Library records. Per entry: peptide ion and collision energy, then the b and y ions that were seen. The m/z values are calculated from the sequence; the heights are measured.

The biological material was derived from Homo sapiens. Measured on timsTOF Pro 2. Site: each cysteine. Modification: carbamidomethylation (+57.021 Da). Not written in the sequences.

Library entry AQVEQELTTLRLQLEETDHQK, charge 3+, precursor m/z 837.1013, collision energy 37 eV
200.1030 553 b2
299.1714 615 b3
412.2303 715 y3
556.2726 484 b5
620.8121 999 y10++
685.3151 284 b6
698.8626 968 y11++
755.4046 461 y12++
755.9149 599 b13++
757.3475 500 y6
798.3992 930 b7
856.4523 315 y14++
886.3901 577 y7
912.9943 607 y15++
941.4995 692 b16++
977.5156 915 y16++
1106.0662 753 y18++
1155.6005 515 y19++

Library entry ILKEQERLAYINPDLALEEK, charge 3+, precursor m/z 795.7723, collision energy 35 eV
484.3130 788 b4
518.2820 530 y4
541.3218 75 b9++
571.3086 720 y10++
612.3715 537 b5
622.8535 231 b10++
679.3956 999 b11++
702.4033 367 y6
736.4170 340 b12++
817.4302 374 y7
898.9989 279 b15++
914.4829 584 y8
951.5020 482 y16++
1016.0233 550 y17++
1028.5259 904 y9
1055.5808 197 b18++
1080.0708 714 y18++
1081.6365 387 b9
1244.6997 340 b10
1471.8268 143 b12

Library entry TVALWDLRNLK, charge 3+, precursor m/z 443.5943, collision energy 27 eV
260.1969 138 y2
272.1605 86 b3
322.2161 227 y5++
374.2398 152 y3
379.7296 126 y6++
385.2445 149 b4
472.7693 573 y7++
529.3113 214 y8++
530.3409 160 y4
564.8298 709 y9++
571.3239 86 b5
614.3641 188 y10++
643.4250 695 y5
686.3508 112 b6
758.4519 999 y6
799.4349 57 b7
944.5312 531 y7
955.5359 45 b8
1057.6152 236 y8
1128.6523 97 y9

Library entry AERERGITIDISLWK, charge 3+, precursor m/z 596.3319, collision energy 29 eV
381.2133 741 y6++
457.2462 391 b8++
486.2307 326 b4
571.3016 999 b10++
627.8437 580 b11++
646.3923 89 y5
671.3597 560 b12++
715.9037 519 y12++
727.9017 560 b13++
820.9414 503 b14++
913.4850 326 b8
975.5510 185 y8

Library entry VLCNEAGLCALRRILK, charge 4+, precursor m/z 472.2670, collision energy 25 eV
373.1904 462 b3
487.2333 341 b4
515.3211 452 y8++
571.8632 507 y9++
600.3739 999 y10++
616.2759 50 b5
635.8925 507 y11++
700.4138 658 y12++
744.3345 246 b7
757.4352 642 y13++
837.4506 281 y14++

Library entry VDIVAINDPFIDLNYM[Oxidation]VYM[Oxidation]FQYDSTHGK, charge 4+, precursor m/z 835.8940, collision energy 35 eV
328.1867 322 b3
427.2551 409 b4
498.2922 999 b5
529.2729 347 y5
541.7487 305 y9++
611.3763 110 b6
615.2664 325 y10++
644.2998 483 y6
696.7981 350 y11++
725.4192 164 b7
807.3632 254 y7
819.8500 192 y13++
840.4462 271 b8
901.3817 325 y14++
937.4989 243 b9
958.4031 293 y15++
1014.9451 341 y16++
1072.4586 279 y17++
1082.4901 133 y9
1084.5674 251 b10
1129.0006 231 y18++
1197.6514 195 b11
1202.5349 296 y19++
1229.5255 133 y10
1251.0613 254 y20++
1308.5747 138 y21++
1312.6783 28 b12
1365.5962 124 y22++

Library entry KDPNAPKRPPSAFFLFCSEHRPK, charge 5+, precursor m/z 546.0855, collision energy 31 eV
244.1292 105 b2
244.1656 167 y2
269.1664 121 y4++
341.1819 133 b3
377.2037 163 y6++
400.2667 351 y3
455.2249 157 b4
457.2191 215 y7++
502.7854 227 b9++
526.2620 158 b5
530.7533 564 y8++
537.3256 999 y4
551.3118 175 b10++
587.2953 249 y9++
594.8278 179 b11++
630.3464 221 b12++
660.8295 322 y10++
666.3682 170 y5
703.8806 143 b13++
734.3637 148 y11++
751.4097 63 b7
753.4002 391 y6
777.4148 484 b14++
813.3983 85 y13++
833.9568 199 b15++
861.9247 166 y14++
910.4510 58 y15++
913.4308 617 y7
1060.4993 217 y8
1101.6163 40 b10
1173.5834 131 y9
1188.6484 137 b11
1259.6855 69 b12
1320.6517 96 y10

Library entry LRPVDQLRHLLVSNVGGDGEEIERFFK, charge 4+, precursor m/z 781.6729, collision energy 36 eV
484.7636 455 y7++
489.7958 999 b8++
549.2849 513 y8++
577.7957 481 y9++
581.3406 391 b5
597.3508 190 y4
614.8673 814 b10++
663.8199 481 y11++
692.3306 788 y12++
709.3992 344 b6
720.9435 402 b12++
726.3933 534 y5
798.8863 159 y14++
821.4810 608 b14++
822.4832 629 b7
839.4774 576 y6
871.0152 729 b15++
968.5200 360 y7
978.5844 534 b8
985.5502 740 b18++
1014.0609 576 b19++
1097.5626 338 y8
1143.1035 481 b21++
1154.5841 375 y9
1326.6324 217 y11
1383.6539 206 y12
1482.7223 322 y13

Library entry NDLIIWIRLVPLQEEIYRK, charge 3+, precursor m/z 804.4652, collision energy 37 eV
303.2139 979 y2
343.1612 999 b3
456.2453 653 b4
512.8005 836 b8++
569.3293 751 b5
569.3426 522 b9++
579.3613 653 y4
588.3246 712 y9++
618.8768 581 b10++
637.8588 620 y10++
667.4032 738 b11++
708.4039 561 y5
755.4086 600 b6
772.4514 685 y12++
837.4465 764 y6
868.4927 600 b7
922.0331 548 y14++
965.5051 392 y7
973.5591 666 b16++
978.5751 960 y15++
1024.5939 189 b8
1035.1172 731 y16++
1078.5891 327 y8
1091.6592 366 y17++
1137.6779 170 b9
1149.1726 59 y18++
1175.6418 875 y9
1236.7463 536 b10